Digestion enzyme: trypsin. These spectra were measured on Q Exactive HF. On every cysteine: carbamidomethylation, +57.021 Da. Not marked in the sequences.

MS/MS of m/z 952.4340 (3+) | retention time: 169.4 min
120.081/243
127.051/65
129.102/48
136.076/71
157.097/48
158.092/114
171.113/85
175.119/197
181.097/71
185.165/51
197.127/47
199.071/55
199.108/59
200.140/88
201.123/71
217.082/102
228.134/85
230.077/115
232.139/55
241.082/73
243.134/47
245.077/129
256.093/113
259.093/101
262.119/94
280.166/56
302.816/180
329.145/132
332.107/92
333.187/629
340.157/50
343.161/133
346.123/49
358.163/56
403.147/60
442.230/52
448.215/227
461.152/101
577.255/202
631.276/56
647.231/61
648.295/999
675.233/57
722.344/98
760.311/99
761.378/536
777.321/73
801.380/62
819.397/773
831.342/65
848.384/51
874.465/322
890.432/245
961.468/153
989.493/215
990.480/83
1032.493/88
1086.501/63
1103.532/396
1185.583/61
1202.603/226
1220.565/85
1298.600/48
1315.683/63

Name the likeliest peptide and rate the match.
GSEEFNLATMSEDEIVNDLIAEDTGR
Assignment confidence: 99%

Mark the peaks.
120.081,imm. F
127.051,b2-H2O
158.092,y1-NH3
175.119,y1
199.071,SE-H2O internal
200.140,NL-CO internal
217.082,SE internal
228.134,NL internal
230.077,ND internal
232.139,y2
241.082,EE-H2O internal
243.134,EI internal
245.077,ED internal
256.093,b3-H2O
259.093,EE internal
262.119,FN internal
329.145,VND internal
332.107,SED internal
333.187,y3
343.161,NDL internal
346.123,SEE internal
358.163,DEI internal
403.147,b4
442.230,IVND internal
448.215,y4
461.152,SEDE internal
577.255,y5
631.276,y6-NH3
647.231,b6-NH3
648.295,y6
760.311,b7-NH3
761.378,y7
831.342,b8-NH3
848.384,b8
874.465,y8
989.493,y9
1086.501,y10-NH3
1103.532,y10
1185.583,y11-NH3
1202.603,y11
1315.683,y12
Another precursor seems to contribute: GNPTVEAEVHLEGGFVGMAAAPSGASTGSR, charge 3, m/z 952.79; its peaks: y8 722.344, y9 819.397, y10 890.432, y11 961.468, y14 1220.565